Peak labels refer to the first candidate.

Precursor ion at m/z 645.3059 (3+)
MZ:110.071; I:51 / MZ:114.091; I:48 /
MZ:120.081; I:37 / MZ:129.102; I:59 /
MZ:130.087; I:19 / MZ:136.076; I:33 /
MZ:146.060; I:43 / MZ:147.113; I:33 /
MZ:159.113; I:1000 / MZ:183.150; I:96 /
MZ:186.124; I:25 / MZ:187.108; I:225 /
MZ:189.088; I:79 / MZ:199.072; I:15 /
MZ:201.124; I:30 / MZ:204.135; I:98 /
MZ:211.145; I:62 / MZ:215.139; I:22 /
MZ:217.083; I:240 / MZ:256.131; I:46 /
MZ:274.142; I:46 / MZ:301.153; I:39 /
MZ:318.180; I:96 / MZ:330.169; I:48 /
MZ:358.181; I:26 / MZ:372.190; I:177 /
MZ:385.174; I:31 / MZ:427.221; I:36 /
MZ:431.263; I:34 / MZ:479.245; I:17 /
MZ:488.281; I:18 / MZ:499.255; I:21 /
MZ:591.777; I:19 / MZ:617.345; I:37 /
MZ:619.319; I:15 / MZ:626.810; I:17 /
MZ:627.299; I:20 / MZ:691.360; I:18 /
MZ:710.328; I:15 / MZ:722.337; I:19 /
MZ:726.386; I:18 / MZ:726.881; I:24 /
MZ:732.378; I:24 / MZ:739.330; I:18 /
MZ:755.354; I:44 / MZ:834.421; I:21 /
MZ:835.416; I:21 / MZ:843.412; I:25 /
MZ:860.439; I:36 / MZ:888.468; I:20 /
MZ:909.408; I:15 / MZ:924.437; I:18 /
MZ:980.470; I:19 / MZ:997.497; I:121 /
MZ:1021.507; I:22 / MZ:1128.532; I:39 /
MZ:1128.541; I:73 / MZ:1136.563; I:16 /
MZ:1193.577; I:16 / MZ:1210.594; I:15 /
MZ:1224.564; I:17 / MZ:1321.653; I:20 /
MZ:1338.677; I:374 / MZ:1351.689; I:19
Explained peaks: immonium H 110.071, y1-18 129.102, y1-17 130.087, y1 147.113, a2 159.113, int(LP-28) 183.150, y2-18 186.124, b2 187.108, y2 204.135, int(LP) 211.145, b3-98 256.131, y3-17 301.153, y3 318.180, y6-17^2+ 358.181, b4-98 385.174, y4 431.263, int(PIMH) 479.245, y8^2+ 499.255, y5 617.345, int(PIMHQD) 722.337, y12^2+ 726.386, y12^2+ M+1 726.881, y6 732.378, y7-17 843.412, y7 860.439, y8-17 980.470, y8 997.497, y9 1128.532, y10-17 1224.564, y11-17 1321.653, y11 1338.677
Proposed sequence: SVS(ph)ELPIMHQDWLNGK (about even); or S(ph)VSELPIMHQDWLNGK (less likely)
These differ only in where the modification sits.
Observed mass: 1932.896 Da

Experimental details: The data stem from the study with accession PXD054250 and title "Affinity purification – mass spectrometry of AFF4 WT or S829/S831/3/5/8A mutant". Derived from Homo sapiens. Recorded for this sample: strain: HEK293T; material: cells; treatment: insulin; dose: 100 nM; time: 30 min; extract: anti-FLAG immunoprecipitation. For digestion, trypsin was used. Recorded on Orbitrap Fusion Lumos. Multiply charged fragments may be listed at their singly charged m/z, since the data were charge-deconvoluted.